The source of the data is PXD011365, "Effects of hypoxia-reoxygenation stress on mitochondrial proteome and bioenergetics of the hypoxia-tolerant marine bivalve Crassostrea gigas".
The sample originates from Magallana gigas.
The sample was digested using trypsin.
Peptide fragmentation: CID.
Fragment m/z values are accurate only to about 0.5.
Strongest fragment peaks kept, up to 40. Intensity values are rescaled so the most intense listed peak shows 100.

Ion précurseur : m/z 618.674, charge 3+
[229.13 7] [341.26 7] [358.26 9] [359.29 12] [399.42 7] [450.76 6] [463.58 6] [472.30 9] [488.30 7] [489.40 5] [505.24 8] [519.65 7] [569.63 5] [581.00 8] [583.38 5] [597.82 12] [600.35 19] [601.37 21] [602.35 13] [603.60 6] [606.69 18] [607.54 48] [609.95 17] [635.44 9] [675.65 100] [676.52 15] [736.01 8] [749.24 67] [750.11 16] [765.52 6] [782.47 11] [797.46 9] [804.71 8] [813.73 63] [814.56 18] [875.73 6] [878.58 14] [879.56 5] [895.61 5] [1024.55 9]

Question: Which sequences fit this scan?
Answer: NNEFPDVLKPGEILLR
Confidence in the match: very strong, 99%

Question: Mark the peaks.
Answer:
797.46,y7
399.42,y7^2
463.58,y8^2 +K
675.65,y12^2
450.76,y12^3
749.24,y13^2 +F
813.73,y14^2 +E
581.00,y15^3 +N
229.13,b2 +NN
358.26,b3 +E
505.24,b4 +F
359.29,b6^2 +PD
606.69,b11^2
804.71,y14-18^2
488.30,b4-17

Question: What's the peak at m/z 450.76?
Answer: The ion at m/z 450.76 is y12^3, corresponding to the last 12 residues (PDVLKPGEILLR), charge 3+.